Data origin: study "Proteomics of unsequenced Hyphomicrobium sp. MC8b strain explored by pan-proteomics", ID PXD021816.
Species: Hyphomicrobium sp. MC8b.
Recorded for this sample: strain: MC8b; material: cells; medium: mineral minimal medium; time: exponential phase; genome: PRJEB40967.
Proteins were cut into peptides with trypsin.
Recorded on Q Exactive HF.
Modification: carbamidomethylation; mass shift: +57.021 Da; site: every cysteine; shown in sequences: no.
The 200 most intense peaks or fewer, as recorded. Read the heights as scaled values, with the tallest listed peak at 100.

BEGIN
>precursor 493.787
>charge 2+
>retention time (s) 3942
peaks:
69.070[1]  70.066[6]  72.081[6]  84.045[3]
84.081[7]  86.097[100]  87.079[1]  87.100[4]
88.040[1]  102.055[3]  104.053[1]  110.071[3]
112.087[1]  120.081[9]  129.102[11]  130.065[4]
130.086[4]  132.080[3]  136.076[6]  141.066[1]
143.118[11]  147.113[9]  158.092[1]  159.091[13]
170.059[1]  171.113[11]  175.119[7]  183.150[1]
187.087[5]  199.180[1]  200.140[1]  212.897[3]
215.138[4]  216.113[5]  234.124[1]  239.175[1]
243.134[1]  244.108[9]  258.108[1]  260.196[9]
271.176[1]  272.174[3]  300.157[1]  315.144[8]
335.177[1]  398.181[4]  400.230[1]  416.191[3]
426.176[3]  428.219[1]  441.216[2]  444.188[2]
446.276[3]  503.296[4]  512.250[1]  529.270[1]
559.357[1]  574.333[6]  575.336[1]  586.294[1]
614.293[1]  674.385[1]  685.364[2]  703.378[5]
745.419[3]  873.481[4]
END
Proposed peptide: LGLEAGWIK - 99%
Modifications: none | Chemical formula: C47H75N11O12 | Monoisotopic mass: 985.5597 Da | Explained intensity: 66% | Bond coverage: 8 of 8 | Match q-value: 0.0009 | Measured neutral mass: 985.559 Da
Matched peaks:
m/z 84.05: immonium E-H2O
m/z 84.08: immonium K-NH3
m/z 86.10: immonium L/I
m/z 87.10: immonium L/I iso1
m/z 102.06: immonium E
m/z 129.10: y(1)-H2O
m/z 130.09: y(1)-NH3
m/z 143.12: a(2)
m/z 147.11: y(1)
m/z 159.09: immonium W
m/z 171.11: b(2)
m/z 215.14: int(LE-CO)
m/z 243.13: int(LE)
m/z 258.11: int(EAG)
m/z 260.20: y(2)
m/z 300.16: int(GLE)
m/z 444.19: int(EAGW)
m/z 446.28: y(3)
m/z 503.30: y(4)
m/z 574.33: y(5)
m/z 575.34: y(5) iso1
m/z 685.36: y(6)-H2O
m/z 703.38: y(6)
m/z 873.48: y(8)
Apparently also in the isolation window: GWADSLALR/2 at m/z 494.76, with y(1) 175.12, b(2) 244.11, b(3) 315.14, y(5) 559.36, y(6) 674.39, y(7) 745.42